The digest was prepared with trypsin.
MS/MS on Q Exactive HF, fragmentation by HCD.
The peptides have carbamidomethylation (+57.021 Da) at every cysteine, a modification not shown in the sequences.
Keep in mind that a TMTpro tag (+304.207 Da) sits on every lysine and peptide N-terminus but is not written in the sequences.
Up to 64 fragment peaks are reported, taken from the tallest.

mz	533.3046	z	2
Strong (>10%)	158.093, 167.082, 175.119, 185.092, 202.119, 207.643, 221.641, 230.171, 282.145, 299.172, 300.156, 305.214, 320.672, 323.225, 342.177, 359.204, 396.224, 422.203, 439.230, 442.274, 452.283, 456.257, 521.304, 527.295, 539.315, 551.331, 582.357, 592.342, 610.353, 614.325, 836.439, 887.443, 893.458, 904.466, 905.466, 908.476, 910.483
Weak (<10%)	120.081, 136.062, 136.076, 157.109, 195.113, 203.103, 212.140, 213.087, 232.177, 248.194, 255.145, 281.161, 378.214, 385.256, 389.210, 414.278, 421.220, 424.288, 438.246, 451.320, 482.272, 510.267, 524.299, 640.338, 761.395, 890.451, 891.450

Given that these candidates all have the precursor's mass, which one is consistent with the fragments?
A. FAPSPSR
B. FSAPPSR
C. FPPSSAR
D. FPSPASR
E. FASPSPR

(B)

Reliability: 0.98
Peak identities: 120.081 [imm F] | 157.109 [y1-H2O+] | 158.093 [y1-NH3+] | 167.082 [internal-PS-H2O] | 175.119 [y1+] | 185.092 [internal-PS] | 195.113 [internal-PP] | 255.145 [y5-H2O++] | 282.145 [internal-PPS] | 305.214 [cleaved tag] | 342.177 [y3-NH3+] | 359.204 [y3+] | 424.288 [a1+] | 438.246 [y4-H2O+] | 439.230 [y4-NH3+] | 452.283 [b1+] | 456.257 [y4+] | 510.267 [y5-NH3+] | 521.304 [b2-H2O+] | 524.299 [precursor-H2O++] | 527.295 [y5+] | 539.315 [b2+] | 582.357 [a3+] | 592.342 [b3-H2O+] | 610.353 [b3+] | 614.325 [y6+]